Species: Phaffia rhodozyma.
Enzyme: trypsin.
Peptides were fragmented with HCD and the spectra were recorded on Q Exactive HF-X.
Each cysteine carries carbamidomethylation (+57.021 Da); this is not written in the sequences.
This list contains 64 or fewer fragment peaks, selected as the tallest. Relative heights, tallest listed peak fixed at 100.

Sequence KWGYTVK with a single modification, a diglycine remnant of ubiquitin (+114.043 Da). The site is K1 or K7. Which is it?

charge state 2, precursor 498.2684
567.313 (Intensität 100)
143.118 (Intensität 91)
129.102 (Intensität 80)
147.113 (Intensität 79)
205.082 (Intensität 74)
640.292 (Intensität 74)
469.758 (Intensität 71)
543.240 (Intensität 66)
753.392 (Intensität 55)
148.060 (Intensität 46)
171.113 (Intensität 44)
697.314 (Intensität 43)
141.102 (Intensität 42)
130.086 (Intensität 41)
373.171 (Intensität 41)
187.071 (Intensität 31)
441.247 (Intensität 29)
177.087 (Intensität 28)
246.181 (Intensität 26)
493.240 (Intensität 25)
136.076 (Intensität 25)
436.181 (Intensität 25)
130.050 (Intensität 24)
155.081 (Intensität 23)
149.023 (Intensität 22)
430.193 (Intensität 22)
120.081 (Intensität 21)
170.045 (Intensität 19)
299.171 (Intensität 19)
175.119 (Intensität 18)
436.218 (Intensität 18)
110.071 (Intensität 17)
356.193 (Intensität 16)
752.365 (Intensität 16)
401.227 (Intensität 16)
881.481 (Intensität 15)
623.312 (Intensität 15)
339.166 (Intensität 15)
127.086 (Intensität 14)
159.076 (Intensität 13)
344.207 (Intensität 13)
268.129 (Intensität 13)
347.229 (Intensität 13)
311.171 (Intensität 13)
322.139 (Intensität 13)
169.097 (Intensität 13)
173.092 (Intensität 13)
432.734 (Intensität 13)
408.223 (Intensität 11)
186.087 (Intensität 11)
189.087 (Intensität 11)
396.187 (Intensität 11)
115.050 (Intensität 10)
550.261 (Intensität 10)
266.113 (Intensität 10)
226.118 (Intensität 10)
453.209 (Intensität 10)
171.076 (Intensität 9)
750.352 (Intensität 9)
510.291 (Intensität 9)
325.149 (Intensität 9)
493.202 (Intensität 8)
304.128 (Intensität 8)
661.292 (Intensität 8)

Site = K1; peptide = K(+114.04)WGYTVK. For y1 at 147.113, y5 at 567.313 and y6 at 753.392, K1 gives a match and placement on K7 gives none.

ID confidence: confident, 99%
Assignments: y5 (567.313), y1-H2O (129.102), y1 (147.113), y6 (753.392), y1-NH3 (130.086), y2 (246.181), imm. Y (136.076), a2 (401.227), y3 (347.229), internal GYT (322.139), b5 (750.352), y4 (510.291), internal GYT-H2O (304.128)